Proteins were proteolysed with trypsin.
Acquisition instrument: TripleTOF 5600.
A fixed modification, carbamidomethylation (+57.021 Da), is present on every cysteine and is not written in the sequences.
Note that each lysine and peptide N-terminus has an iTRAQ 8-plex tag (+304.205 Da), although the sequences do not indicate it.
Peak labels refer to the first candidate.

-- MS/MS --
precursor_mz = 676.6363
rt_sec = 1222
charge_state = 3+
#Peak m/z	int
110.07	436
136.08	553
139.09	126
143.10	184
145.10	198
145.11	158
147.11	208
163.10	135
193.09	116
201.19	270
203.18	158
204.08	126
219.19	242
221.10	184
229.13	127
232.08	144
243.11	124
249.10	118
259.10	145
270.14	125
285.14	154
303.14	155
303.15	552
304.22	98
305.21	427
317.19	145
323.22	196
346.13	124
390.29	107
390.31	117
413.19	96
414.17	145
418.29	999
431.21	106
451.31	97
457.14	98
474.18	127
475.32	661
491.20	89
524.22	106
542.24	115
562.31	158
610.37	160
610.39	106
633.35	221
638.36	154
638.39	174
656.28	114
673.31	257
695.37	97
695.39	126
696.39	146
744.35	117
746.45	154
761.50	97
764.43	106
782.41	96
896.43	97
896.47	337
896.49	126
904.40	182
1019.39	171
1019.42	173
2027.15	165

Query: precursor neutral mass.
The m/z less the proton mass (1.00728), all multiplied by 3, is 2026.887 Da.

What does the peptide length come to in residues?
Residue count: 15.

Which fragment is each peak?
y2 +HF 303.15, y3 +Q 431.21, y5 +NQ 673.31, y6 +A 744.35, y7 +C 904.40, y8 +D 1019.39, b1 +I 418.29, b2 +G 475.32, b3 +Y 638.39, b4 +G 695.39, b5 +S 782.41, b6 +N 896.47, y2-H2O 285.14, y3-H2O 413.19, y3-NH3 414.17, y4-NH3 542.24, y5-NH3 656.28, b5-H2O 764.43, a1 390.31, a3 610.39, int. CA-CO 204.08, int. CA 232.08, int. NQ 243.11, int. CANQ 474.18, imm(H) 110.07, imm(Y) 136.08, whole tag 305.21

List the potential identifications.
IGYGSNLDCANQQHF - 99%

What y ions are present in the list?
y2, y3, y5, y6, y7 and y8.

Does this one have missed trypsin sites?
No missed cleavages.